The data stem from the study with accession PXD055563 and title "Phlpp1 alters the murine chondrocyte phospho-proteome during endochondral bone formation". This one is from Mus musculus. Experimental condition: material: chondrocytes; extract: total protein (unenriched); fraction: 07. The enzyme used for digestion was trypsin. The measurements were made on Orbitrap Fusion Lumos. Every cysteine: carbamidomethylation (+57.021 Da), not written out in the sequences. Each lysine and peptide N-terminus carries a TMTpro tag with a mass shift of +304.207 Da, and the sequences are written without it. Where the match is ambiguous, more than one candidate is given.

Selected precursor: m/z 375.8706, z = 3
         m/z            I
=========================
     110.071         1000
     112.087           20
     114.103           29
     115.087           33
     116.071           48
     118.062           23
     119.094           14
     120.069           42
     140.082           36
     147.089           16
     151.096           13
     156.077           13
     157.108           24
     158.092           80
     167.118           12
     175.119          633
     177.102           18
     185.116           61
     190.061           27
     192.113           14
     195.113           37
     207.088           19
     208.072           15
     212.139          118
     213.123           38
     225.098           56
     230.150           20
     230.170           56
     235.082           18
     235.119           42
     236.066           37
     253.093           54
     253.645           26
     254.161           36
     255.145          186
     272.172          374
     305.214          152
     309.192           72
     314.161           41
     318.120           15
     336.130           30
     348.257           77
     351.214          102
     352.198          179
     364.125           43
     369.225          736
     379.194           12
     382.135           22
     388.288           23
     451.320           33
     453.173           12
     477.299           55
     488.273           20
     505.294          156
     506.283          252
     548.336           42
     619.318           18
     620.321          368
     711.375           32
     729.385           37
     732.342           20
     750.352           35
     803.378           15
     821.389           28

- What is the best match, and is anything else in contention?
  1. AEDHPPR (prob. 99%)

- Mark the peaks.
  175.12,y1
272.17,y2
369.23,y3
185.12,y3^2+
506.28,y4
253.65,y4^2+
750.35,y6
505.29,b2
620.32,b3
379.19,b4^2+
157.11,y1-H2O
158.09,y1-NH3
254.16,y2-H2O
255.15,y2-NH3
351.21,y3-H2O
352.20,y3-NH3
488.27,y4-H2O
732.34,y6-H2O
348.26,a1
477.30,a2
167.12,internal PP-CO
195.11,internal PP
225.10,internal DH-CO
235.12,internal HP
253.09,internal DH
364.13,internal EDH-H2O
382.14,internal EDH
110.07,Imm-H
112.09,Imm-R-NH3
305.21,intact tag

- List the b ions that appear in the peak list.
  b2, b3 and b4.